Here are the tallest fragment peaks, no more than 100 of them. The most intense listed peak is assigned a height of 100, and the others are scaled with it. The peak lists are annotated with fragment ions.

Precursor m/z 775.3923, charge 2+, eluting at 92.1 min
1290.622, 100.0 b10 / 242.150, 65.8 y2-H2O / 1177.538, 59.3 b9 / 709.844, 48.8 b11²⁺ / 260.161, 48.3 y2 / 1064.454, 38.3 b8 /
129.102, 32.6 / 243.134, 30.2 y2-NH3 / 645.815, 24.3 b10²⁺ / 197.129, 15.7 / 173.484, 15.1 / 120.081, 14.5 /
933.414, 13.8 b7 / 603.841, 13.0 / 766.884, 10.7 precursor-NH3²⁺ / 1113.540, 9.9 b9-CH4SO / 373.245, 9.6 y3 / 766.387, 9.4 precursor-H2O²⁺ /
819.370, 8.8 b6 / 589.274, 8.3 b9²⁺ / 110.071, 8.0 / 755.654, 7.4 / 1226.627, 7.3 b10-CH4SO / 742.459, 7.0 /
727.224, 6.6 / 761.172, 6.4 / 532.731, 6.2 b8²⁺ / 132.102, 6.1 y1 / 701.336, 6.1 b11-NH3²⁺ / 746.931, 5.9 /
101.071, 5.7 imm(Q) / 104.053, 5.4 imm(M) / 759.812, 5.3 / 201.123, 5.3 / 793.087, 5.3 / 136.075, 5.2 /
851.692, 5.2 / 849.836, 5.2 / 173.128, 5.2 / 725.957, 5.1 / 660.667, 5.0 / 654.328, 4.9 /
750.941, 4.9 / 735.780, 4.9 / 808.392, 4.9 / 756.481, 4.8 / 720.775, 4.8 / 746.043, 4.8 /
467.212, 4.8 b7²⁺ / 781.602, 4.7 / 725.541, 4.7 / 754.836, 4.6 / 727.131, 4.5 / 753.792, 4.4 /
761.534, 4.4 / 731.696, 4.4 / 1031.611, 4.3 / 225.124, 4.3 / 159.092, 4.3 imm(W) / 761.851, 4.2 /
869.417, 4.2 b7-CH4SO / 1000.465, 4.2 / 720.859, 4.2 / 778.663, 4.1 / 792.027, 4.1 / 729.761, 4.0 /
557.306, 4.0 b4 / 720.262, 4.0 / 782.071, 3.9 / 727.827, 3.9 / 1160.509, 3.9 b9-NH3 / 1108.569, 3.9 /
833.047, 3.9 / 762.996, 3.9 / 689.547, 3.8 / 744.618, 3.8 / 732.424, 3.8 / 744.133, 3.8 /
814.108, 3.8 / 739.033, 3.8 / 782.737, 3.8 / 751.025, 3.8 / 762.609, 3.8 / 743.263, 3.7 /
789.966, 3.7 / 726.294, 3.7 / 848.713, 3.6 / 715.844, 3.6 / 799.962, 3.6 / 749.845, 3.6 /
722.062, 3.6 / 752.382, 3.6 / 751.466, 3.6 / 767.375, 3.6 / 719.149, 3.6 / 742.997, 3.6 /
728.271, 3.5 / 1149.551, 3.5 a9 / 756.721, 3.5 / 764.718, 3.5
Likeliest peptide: KLWEM(ox)DNMLIQI (secure)
Mods: oxidation on M5
Molecular formula: C69H112N16O20S2
Error: +1.3 ppm
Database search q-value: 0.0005
Residues whose order the peaks leave open: K1-E4, M5-D6

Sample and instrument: Taxon: Homo sapiens. Sample conditions: run type: fraction series; strain: SK-N-MC expressing HLA-A*02:01; material: cells; health: Ewing sarcoma; treatment: interferon gamma; dose: 100 IU/mL; time: 24 h; extract: HLA class I peptides (bb7.2 immunoprecipitation); fraction: 4. The spectra come from peptides that were not subjected to protease digestion. Setup: Orbitrap Fusion, HCD.